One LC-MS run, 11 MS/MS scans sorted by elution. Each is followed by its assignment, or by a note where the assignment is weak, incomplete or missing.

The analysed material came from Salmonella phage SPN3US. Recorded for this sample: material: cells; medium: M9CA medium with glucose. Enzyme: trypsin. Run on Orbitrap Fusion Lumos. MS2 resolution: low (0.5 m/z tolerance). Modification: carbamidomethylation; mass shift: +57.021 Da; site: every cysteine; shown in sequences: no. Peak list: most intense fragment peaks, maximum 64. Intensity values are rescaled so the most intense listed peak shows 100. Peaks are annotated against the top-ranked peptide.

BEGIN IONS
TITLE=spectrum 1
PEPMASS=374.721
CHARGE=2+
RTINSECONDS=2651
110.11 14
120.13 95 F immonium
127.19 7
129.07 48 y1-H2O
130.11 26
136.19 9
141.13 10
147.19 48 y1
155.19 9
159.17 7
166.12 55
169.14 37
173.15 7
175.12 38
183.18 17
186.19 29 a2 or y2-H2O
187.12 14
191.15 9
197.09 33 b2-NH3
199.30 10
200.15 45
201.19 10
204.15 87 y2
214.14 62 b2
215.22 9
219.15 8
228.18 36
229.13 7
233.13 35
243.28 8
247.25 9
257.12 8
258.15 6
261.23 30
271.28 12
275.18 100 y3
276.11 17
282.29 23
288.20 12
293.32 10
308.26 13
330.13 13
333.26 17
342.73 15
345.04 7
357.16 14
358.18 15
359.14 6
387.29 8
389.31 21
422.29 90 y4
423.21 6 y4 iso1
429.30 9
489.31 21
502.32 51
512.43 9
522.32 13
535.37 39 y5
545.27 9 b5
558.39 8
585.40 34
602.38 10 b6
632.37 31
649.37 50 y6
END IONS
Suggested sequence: VNIFAGK
How sure: very high
Neutral mass: 747.427 Da
Order taken from the database: none

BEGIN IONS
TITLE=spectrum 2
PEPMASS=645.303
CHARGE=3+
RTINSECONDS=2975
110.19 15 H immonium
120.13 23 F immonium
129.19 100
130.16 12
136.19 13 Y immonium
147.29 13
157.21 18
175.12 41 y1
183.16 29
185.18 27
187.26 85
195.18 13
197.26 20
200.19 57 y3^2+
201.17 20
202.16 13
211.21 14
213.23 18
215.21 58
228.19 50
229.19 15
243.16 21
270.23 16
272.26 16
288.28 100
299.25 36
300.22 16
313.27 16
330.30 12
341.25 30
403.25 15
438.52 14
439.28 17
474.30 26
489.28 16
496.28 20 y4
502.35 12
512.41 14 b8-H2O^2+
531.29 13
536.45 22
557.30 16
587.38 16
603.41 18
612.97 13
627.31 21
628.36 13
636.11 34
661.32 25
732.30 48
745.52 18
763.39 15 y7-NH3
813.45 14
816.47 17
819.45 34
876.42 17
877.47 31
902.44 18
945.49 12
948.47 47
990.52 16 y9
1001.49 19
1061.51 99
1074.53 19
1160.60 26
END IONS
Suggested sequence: DYFDHHEPIANVPSHR
How sure: high
Neutral mass: 1932.887 Da
Order taken from the database: D1-E7, P8-V12, S14-H15

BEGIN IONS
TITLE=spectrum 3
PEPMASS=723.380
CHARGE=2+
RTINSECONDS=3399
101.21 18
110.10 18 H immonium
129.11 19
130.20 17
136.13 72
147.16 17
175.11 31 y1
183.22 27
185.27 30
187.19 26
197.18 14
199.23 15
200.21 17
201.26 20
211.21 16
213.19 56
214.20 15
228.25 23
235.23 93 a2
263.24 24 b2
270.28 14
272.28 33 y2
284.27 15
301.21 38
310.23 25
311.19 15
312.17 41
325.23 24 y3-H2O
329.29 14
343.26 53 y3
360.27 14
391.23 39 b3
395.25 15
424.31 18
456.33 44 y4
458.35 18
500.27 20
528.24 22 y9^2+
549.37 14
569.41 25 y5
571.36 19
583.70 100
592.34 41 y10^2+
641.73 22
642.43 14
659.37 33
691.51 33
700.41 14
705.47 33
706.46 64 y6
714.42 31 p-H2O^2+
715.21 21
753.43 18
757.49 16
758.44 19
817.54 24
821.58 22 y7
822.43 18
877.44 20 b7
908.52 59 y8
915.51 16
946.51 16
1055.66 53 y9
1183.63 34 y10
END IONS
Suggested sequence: YVQFSDHIIAPR
How sure: very high
Neutral mass: 1444.745 Da
Order taken from the database: Y1-V2

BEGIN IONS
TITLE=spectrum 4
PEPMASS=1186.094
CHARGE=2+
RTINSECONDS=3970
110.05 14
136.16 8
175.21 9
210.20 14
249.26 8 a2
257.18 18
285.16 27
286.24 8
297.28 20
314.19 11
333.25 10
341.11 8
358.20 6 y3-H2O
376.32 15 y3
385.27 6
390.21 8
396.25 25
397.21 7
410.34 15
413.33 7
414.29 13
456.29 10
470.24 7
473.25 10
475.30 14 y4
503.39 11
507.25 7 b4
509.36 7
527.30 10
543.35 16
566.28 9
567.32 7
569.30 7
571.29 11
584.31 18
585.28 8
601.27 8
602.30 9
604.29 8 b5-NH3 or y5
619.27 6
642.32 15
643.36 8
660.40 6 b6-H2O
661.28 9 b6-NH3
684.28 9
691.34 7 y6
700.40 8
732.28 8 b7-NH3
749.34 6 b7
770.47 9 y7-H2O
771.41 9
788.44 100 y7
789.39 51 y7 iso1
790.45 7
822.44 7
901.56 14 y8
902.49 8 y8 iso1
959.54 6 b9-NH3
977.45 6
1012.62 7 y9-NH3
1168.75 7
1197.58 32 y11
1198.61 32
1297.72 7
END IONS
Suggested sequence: YIDDNGAQVVVPAQIPSEVNDK
How sure: high
Neutral mass: 2370.173 Da
Order taken from the database: Y1-D4, N5-A7, Q8-V11, P12-Q14, S17-E18, N20-K22

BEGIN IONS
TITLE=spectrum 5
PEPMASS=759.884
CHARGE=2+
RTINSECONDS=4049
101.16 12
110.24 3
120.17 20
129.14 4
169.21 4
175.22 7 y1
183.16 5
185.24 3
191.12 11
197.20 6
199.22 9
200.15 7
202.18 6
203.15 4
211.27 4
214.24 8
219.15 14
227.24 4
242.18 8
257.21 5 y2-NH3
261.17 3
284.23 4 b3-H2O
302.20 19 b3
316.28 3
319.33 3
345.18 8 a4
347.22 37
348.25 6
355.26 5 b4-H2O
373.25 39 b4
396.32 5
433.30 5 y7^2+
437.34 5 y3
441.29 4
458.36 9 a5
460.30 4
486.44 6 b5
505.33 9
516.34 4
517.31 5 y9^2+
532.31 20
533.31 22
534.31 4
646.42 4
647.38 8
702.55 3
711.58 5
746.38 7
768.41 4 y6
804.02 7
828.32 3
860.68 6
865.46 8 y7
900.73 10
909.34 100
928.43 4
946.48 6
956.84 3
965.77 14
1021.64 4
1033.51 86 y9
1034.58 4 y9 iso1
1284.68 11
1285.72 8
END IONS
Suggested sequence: GLMAIPAPESDYVR
How sure: very high
Neutral mass: 1517.753 Da
Order taken from the database: G1-M3, P6-A7, E9-D11, Y12-V13

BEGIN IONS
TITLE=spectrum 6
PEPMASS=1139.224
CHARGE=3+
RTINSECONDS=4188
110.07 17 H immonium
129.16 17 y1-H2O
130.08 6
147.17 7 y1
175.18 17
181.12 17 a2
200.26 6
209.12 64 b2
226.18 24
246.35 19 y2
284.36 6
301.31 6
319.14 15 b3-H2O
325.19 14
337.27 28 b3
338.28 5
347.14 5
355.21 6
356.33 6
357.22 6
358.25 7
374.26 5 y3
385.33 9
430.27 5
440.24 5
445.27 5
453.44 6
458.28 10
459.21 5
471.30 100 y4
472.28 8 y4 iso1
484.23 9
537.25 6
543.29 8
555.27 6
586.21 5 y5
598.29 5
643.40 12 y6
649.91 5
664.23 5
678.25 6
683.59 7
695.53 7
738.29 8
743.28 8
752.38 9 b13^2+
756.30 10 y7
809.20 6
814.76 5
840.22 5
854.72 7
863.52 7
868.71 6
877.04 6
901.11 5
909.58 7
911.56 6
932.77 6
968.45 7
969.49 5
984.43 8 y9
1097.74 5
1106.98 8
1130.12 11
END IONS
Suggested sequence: HAKPEEQAPQYSHIHFTSDLDEVLGDPQVK
How sure: very high
Neutral mass: 3414.650 Da
Order taken from the database: H1-A2, P4-H13, I14-D21, E22-V23

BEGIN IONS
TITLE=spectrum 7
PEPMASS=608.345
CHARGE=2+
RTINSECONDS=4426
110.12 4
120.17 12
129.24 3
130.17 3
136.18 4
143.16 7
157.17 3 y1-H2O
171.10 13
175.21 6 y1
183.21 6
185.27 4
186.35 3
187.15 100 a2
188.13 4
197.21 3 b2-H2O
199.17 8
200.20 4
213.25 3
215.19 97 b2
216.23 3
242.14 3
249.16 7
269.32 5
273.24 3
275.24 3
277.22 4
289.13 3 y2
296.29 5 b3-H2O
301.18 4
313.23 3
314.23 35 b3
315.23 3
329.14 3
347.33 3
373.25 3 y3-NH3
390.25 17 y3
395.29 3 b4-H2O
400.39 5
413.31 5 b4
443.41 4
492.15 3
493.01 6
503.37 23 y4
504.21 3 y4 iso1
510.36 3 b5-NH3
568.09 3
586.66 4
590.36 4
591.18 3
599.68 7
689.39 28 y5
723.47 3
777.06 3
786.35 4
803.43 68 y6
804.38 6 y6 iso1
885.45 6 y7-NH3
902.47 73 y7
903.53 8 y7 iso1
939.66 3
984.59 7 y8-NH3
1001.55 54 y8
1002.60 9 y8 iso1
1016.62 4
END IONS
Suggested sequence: TLVVNWLTNR
How sure: very high
Neutral mass: 1214.675 Da
Order taken from the database: T1-L2

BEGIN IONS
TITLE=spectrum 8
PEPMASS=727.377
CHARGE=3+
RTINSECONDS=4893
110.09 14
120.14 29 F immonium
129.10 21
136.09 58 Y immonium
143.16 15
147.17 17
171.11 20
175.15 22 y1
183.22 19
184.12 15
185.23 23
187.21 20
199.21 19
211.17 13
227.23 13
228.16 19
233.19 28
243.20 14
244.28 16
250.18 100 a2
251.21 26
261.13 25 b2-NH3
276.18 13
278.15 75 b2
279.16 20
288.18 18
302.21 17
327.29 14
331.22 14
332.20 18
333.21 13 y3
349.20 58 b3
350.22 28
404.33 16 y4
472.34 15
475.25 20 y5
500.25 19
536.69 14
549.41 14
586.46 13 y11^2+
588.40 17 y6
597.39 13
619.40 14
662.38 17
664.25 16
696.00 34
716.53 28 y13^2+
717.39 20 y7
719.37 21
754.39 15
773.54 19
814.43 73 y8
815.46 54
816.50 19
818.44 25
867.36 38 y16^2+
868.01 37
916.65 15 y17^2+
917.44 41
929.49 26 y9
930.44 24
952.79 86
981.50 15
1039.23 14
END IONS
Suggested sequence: NYAVGMIFLNKDPELAAASR
How sure: low
Next best: NYAVGMLFLNKDPELAAASR - low
Leucine and isoleucine cannot be told apart here.
Neutral mass: 2179.109 Da

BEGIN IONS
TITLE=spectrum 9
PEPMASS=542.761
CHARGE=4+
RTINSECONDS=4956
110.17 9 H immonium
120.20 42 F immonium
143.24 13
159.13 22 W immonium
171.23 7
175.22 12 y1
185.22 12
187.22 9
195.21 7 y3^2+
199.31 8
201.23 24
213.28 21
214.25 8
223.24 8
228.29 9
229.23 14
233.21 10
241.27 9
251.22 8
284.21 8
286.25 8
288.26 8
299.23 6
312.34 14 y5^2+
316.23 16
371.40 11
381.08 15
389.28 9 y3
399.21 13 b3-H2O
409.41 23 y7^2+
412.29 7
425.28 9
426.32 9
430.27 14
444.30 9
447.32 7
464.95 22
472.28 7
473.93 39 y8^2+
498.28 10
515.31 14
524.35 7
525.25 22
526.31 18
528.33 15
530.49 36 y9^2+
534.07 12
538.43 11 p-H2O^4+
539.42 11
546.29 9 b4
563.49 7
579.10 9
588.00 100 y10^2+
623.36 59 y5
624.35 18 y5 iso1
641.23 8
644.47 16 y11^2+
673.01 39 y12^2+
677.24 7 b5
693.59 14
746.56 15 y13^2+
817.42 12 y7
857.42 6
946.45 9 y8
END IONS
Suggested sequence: ETWEMFGIDIEGHPHLTR
How sure: very high
Neutral mass: 2167.015 Da
Order taken from the database: E1-E4, G12-H13, P14-H15, L16-T17

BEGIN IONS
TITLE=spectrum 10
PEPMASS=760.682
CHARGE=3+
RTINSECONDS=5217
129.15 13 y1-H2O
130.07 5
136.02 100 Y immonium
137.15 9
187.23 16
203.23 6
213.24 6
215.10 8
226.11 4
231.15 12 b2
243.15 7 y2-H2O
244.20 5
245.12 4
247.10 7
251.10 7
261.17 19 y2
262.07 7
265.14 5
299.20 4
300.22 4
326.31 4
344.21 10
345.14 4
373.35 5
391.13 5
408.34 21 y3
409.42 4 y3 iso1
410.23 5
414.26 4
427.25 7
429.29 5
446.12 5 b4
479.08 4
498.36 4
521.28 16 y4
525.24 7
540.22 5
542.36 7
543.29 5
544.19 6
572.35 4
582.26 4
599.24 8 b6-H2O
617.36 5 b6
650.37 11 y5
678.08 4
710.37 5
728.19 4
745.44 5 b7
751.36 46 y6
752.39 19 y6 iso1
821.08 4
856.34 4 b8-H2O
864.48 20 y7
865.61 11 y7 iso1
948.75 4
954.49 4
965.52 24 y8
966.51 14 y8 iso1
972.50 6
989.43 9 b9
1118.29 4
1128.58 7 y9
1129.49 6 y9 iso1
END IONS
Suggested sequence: ETTNNGQEDYYTITELFNK
How sure: very high
Neutral mass: 2279.024 Da
Order taken from the database: E1-T2, T3-N4, N5-G6, E8-D9, N18-K19

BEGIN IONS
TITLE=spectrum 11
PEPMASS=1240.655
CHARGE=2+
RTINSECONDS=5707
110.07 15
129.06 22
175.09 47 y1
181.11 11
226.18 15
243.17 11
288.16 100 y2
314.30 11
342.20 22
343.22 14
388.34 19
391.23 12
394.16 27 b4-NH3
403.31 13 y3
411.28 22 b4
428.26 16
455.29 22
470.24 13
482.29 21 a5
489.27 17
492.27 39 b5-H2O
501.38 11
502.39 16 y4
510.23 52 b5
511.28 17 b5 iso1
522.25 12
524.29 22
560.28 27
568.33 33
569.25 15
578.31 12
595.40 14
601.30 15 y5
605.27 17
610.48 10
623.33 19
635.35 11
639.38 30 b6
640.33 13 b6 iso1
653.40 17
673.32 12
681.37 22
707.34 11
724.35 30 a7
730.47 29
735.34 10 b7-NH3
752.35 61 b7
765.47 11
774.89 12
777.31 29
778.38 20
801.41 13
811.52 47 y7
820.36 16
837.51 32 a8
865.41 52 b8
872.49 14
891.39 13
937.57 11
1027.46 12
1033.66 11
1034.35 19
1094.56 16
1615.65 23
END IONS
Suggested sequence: (-17.03)-QGNKVELLPENSEFTPIVVDLR
How sure: very high
Neutral mass: 2479.295 Da
Order taken from the database: Q1-K4, P9-T15, P16-I17